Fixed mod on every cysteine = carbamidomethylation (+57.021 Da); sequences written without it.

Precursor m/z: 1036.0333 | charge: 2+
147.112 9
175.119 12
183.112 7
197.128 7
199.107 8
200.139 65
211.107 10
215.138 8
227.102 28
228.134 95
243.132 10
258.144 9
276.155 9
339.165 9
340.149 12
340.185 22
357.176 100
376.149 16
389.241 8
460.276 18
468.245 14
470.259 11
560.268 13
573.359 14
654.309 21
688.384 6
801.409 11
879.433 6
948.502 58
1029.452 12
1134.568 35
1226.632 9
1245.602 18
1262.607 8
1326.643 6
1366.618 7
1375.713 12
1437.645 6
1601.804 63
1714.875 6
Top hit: NIELPELQGEPYDIAIEK, probability 99%
Molecular formula: C93H147N21O32 | Theoretical neutral mass: 2070.0521 Da | Explained intensity: 90% | Cleavages seen: 12 of 17 | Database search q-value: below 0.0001 | From protein: XTP/dITP diphosphatase (PTTT1_LOCUS43441, A0A8J9X8L7) | Taxon: Phaeodactylum tricornutum
Peak identities: y1 at 147.112; PE-CO internal at 199.107; a2 at 200.139; b2-NH3 at 211.107; IE-CO internal at 215.138; PE internal at 227.102; b2 at 228.134; IE internal at 243.132; y2-H2O at 258.144; y2 at 276.155; b3-H2O at 339.165; b3-NH3 at 340.149; ELP internal at 340.185; b3 at 357.176; PYD internal at 376.149; y3 at 389.241; y4 at 460.276; PELQ internal at 468.245; b4 at 470.259; PYDIA internal at 560.268; y5 at 573.359; PELQGE internal at 654.309; y6 at 688.384; y14^2+ at 801.409; y8 at 948.502; y10 at 1134.568; y11-NH3 at 1245.602; y12 at 1375.713; y14 at 1601.804; y15 at 1714.875

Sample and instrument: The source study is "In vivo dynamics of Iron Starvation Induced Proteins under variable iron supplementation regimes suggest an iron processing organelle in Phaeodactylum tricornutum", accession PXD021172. The specimen is from Phaeodactylum tricornutum. Conditions of this sample: material: cells. Digestion protease: trypsin. The measurements were made on Q Exactive Plus.